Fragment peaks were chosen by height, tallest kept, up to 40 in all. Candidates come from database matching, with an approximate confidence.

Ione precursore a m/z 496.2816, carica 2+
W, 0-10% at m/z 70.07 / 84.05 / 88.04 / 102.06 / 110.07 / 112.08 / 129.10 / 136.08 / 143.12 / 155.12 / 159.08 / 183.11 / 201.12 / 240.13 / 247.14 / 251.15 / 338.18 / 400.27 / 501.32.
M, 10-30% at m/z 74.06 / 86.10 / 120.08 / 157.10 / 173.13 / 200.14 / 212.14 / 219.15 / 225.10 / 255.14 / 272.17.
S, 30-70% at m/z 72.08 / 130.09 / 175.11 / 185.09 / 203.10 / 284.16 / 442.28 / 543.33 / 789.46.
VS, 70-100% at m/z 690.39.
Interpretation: TTVFTGLPR (confidence 99%)
Monoisotopic mass: 990.5498 Da | Precursor error: -1.2 ppm | Cleavages seen: 5 of 8 | Protein match: RidA family protein (NMQ05_05565, A0ACD4B9K1) | Protein positions: 112-120 | Order not shown by the fragments: G6-L7, P8-R9
Fragment assignments:
272.17 y2
442.28 y4
543.33 y5
690.39 y6
789.46 y7
203.10 b2
255.14 y2-NH3
185.09 b2-H2O
284.16 b3-H2O
74.06 a1
175.11 a2
159.08 internal-TG
173.13 internal-TV-CO
183.11 internal-TV-H2O
201.12 internal-TV
219.15 internal-VF-CO
247.14 internal-VF
70.07 immonium P
72.08 immonium V
86.10 immonium L/I
120.08 immonium F

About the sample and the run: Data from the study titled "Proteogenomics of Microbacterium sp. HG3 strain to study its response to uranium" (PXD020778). Source species: Microbacterium sp. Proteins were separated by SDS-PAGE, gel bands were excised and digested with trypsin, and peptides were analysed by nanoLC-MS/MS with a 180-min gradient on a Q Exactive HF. Sample conditions: strain: HG3. The protease here was trypsin. Instrument of acquisition: Q Exactive HF.